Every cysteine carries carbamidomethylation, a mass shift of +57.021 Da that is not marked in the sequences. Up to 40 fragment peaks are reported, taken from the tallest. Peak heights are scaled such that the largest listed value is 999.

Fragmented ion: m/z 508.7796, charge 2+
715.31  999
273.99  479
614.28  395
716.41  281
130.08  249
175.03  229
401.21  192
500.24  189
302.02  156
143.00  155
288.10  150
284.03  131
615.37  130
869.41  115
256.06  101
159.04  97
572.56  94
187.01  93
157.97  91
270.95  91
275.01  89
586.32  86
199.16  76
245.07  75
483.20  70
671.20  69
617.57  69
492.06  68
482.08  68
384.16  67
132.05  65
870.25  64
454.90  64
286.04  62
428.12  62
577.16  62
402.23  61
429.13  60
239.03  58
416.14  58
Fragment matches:
ion	m/z
y_1-NH3	157.97
imm(W)	159.04
y_1	175.03
a_2	273.99
b_2-H2O	284.03
y_2	288.10
b_2	302.02
y_3-NH3	384.16
y_3	401.21
y_3 M+1	402.23
y_4-NH3	483.20
y_4	500.24
y_5	614.28
y_5 M+1	615.37
y_6	715.31
y_6 M+1	716.41
Candidate: DWTNVLLR - 0.99
PTMs: none | Molecular formula: C46H73N13O13 | Matched intensity: 64% | Backbone bonds with an ion: 6 of 7 | Source protein: Glycosyltransferase, MGT family (Tery_2111, Q113H7) | Position in protein: 89-96 | Neutral mass: 1015.545 Da

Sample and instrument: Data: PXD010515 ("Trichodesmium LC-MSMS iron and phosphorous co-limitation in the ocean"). The specimen is from Trichodesmium erythraeum IMS101. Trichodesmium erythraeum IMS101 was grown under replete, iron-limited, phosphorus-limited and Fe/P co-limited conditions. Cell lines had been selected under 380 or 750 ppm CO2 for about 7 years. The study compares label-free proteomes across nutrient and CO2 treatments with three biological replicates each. Enzyme: trypsin. The instrument used was Orbitrap Fusion. Fragments were measured at unit resolution, so match them within 0.5 m/z.